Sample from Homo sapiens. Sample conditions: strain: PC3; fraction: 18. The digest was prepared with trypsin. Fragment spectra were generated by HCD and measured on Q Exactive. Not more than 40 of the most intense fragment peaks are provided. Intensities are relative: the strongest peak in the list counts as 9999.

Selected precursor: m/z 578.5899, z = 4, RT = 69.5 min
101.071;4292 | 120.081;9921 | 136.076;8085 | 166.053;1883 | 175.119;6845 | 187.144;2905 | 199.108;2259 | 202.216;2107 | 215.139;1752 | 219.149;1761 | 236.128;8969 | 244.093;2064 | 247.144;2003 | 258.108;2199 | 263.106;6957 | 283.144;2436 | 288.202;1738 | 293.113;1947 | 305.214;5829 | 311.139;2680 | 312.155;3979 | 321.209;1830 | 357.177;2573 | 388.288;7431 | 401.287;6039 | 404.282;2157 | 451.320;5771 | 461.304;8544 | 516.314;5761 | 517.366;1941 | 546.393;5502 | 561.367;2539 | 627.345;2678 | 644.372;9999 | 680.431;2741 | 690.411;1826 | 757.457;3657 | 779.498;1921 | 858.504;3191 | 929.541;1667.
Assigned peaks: immonium Q at 101.071, immonium F at 120.081, immonium Y at 136.076, y1 at 175.119, int(TL-CO) at 187.144, int(TL) at 215.139, int(FV-CO) at 219.149, int(QD) at 244.093, int(FV) at 247.144, int(QE) at 258.108, int(YF-CO) at 283.144, y2 at 288.202, int(EY) at 293.113, tag ion at 305.214, int(YF) at 311.139, int(LQD) at 357.177, y3 at 401.287, y4 at 516.314, b2 at 546.393, int(K(+304.21)Q) at 561.367, y5-NH3 at 627.345, y5 at 644.372, int(K(+304.21)QE) at 690.411, y6 at 757.457, y7 at 858.504, y8 at 929.541
Proposed sequence: LK(+304.21)QEYFVVAATLQDIIR
Posterior probability: 0.99
PTMs: a TMTpro tag on K2 | Mass error: +1.4 ppm | Matched intensity: 64% | Bond coverage: 9 of 16 | Order not fixed by the main ion series: L1-K2, Q3-A9